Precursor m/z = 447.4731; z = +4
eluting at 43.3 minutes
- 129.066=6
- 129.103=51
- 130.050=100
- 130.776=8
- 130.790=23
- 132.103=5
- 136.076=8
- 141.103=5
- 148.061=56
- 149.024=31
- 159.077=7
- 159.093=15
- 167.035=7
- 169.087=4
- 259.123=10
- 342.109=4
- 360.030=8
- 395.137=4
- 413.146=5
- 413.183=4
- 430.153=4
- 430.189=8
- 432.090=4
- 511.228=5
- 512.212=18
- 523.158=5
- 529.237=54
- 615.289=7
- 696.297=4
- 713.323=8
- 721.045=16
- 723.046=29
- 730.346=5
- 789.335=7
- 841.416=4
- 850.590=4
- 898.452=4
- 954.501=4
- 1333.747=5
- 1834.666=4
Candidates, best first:
- QERDPSKIKWGDAGAE (confidence 90%)
Chemical formula: C76H119N23O27
Precursor error: -0.7 ppm
Backbone bonds with an ion: 5 of 15
Taxon: Homo sapiens
Ion assignments: 148.061 -> y(1) +E | 529.237 -> b(4) | 713.323 -> b(6) +PS | 841.416 -> b(7) +K | 954.501 -> b(8) +I | 130.050 -> y(1)-H2O | 511.228 -> b(4)-H2O | 512.212 -> b(4)-NH3 | 696.297 -> b(6)-NH3 | 129.066 -> internal-AG | 159.093 -> imm W

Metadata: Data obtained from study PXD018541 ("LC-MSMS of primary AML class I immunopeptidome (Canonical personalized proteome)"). Source organism: Homo sapiens. Sample conditions: material: leukemic blasts; clinical group: acute myeloid leukemia; extract: MHC class I peptides. Peptides analyzed as is, no protease digest. MS/MS acquired on Q Exactive HF.